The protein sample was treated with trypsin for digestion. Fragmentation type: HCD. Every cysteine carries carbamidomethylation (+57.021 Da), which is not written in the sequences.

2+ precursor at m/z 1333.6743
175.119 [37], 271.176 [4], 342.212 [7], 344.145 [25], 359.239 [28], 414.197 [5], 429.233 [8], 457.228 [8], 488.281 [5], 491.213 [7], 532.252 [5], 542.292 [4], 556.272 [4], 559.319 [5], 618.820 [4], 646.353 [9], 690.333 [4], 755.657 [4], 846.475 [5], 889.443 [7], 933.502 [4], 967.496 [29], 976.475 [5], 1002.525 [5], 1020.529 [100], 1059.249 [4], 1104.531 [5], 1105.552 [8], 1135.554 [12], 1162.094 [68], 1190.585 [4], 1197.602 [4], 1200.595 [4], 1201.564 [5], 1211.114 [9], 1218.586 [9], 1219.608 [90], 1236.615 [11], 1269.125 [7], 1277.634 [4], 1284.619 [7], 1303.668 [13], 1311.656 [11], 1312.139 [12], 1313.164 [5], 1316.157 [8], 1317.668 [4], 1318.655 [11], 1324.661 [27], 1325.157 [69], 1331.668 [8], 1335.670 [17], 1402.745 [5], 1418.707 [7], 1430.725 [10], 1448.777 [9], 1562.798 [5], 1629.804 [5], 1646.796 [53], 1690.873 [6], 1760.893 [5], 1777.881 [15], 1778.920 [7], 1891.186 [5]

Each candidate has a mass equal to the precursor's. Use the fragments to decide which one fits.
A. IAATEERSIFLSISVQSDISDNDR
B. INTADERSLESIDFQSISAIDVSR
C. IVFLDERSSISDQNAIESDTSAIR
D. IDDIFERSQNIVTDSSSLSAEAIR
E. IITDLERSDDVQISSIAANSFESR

Answer: D

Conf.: almost certain
Labelled peaks: y1+ 175.119, y2-NH3+ 271.176, y3-NH3+ 342.212, b3+ 344.145, y3+ 359.239, a4+ 429.233, b4+ 457.228, y4+ 488.281, internal DDIF 491.213, y5-NH3+ 542.292, y5+ 559.319, y6+ 646.353, y8+ 846.475, b7+ 889.443, y9+ 933.502, y18++ 967.496, b8+ 976.475, y10-H2O+ 1002.525, y10+ 1020.529, b9+ 1104.531, y20++ 1105.552, y11+ 1135.554, y21++ 1162.094, a10+ 1190.585, b10+ 1218.586, y22++ 1219.608, y12+ 1236.615, a11+ 1303.668, y13-H2O+ 1317.668, y13-NH3+ 1318.655, parent-H2O++ 1324.661, parent-NH3++ 1325.157, b11+ 1331.668, y13+ 1335.670, b12+ 1430.725, y15+ 1562.798, b14+ 1646.796, y16+ 1690.873, y17+ 1777.881